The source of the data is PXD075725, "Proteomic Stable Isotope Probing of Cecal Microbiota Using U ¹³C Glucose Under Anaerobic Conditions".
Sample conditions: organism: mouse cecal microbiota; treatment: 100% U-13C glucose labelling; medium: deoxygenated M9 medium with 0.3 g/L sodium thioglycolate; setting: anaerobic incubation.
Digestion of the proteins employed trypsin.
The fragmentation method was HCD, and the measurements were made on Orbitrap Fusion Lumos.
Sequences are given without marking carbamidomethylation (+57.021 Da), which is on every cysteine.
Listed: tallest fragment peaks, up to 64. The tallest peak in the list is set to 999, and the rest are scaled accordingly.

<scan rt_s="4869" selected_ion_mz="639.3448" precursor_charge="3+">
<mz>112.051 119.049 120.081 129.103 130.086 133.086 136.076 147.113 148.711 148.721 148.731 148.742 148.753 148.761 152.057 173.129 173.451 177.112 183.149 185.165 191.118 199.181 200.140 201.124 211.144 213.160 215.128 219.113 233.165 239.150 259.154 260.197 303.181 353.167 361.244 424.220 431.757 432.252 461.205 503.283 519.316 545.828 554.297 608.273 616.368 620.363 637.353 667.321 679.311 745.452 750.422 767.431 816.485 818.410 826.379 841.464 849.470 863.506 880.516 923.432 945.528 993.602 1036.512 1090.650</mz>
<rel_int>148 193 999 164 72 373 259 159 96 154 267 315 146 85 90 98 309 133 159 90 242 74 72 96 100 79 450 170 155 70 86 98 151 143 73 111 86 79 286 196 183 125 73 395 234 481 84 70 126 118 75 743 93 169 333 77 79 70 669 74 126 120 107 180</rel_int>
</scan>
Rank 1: FAPFTDFPILFTSAITK 0.98
Modified residues: none
Calculated mass: 1915.0131 Da
Matched intensity: 52%
Cleavages seen: 10 of 16
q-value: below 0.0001
Fragment ions: F immonium at 120.081, y1-H2O at 129.103, y1-NH3 at 130.086, y1 at 147.113, int(PI-CO) at 183.149, a2 at 191.118, int(PI) at 211.144, b2 at 219.113, y3 at 361.244, y8-H2O(2+) at 431.757, y8-NH3(2+) at 432.252, int(PFTD) at 461.205, y5 at 519.316, y10(2+) at 545.828, int(PFTDF) at 608.273, y6 at 620.363, b6 at 679.311, y7 at 767.431, b7 at 826.379, y15(2+) at 849.470, y8 at 880.516, b8 at 923.432, y9 at 993.602, b9 at 1036.512, y10 at 1090.650